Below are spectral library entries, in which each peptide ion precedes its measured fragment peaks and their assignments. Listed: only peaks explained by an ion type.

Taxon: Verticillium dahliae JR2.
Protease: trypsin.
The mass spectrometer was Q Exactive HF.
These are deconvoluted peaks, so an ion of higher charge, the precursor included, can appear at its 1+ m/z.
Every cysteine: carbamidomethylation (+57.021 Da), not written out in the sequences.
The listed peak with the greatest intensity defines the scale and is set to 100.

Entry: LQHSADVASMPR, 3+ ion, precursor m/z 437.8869
101.072 4 imm. Q
104.053 3 imm. M
110.072 15 imm. H
131.081 3 internal-SA-CO
143.118 12 internal-VA-CO
158.093 5 y1-NH3+
159.077 2 internal-SA
171.113 4 internal-VA
175.119 20 y1+
225.100 4 internal-HS
242.149 2 b2+
255.145 32 y2-NH3+
272.172 34 y2+
379.209 7 b3+
386.186 2 y3-NH3+
403.213 14 y3+
411.164 22 internal-HSAD
466.241 5 b4+
472.235 2 y4-H2O+
490.245 100 y4+
519.268 4 b5-H2O+
543.271 7 y5-H2O+
561.281 51 y5+
652.306 47 b6+
660.344 5 y6+
751.374 12 b7+
Confidence: 99%

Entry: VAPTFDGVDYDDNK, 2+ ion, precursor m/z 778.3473
120.081 17 imm. F
129.102 26 y1-H2O+
130.086 7 y1-NH3+
136.076 14 imm. Y
143.118 19 a2+
147.113 14 y1+
171.113 72 b2+
181.097 34 internal-PT-H2O
199.108 52 internal-PT
244.130 10 y2-NH3+
261.156 42 y2+
270.145 5 internal-APT
272.125 5 internal-DGV
320.124 4 internal-FDG
328.166 17 internal-PTF-H2O
346.177 6 internal-PTF
364.150 7 internal-TFD
376.183 19 y3+
387.150 4 internal-DGVD
394.126 7 internal-DYD
461.203 43 internal-PTFD
491.210 21 y4+
509.152 7 internal-DYDD
518.225 6 internal-PTFDG
654.273 46 y5+
728.816 5 y13++
752.274 6 y6-NH3+
769.299 57 y6+
868.368 13 y7+
925.390 78 y8+
1023.383 4 y9-NH3+
1040.417 75 y9+
1169.468 8 y10-H2O+
1187.486 100 y10+
1270.516 6 y11-H2O+
1288.533 68 y11+
1367.568 8 y12-H2O+
1385.587 90 y12+
Confidence: 99%